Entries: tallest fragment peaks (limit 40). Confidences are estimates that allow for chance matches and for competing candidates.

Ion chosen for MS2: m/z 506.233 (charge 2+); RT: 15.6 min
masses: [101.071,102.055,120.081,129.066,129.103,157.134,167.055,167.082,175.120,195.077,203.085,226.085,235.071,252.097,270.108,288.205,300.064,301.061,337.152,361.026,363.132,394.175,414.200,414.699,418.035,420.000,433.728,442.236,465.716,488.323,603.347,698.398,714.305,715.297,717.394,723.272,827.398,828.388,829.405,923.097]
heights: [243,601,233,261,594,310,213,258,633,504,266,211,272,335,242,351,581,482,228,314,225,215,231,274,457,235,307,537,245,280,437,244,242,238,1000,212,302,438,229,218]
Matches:
1) M(+15.99)M(+15.99)NDSILR	0.99
Chemical formula: C39H70N12O15S2
Matched intensity: 20%
Bonds covered: 5 of 7
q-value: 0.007
From protein: Antiviral innate immune response receptor RIG-I (RIGI, O95786)
Protein positions: 760-767
Order taken from the database: S5-I6
Fragment assignments: 717.39 y6; 175.12 y1; 603.35 y5; 288.21 y2; 488.32 y4

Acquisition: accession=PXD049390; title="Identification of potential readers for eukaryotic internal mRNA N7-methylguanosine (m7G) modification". The sample comes from Homo sapiens. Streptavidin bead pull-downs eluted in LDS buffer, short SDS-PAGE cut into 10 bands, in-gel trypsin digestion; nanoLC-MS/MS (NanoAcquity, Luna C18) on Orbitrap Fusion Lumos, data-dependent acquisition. Conditions of this sample: strain: HepG2; material: cell lysate; extract: biotinylated RNA probe streptavidin pull-down; fraction: gel band 03. The sample was digested using trypsin. Data acquired on Orbitrap Fusion Lumos.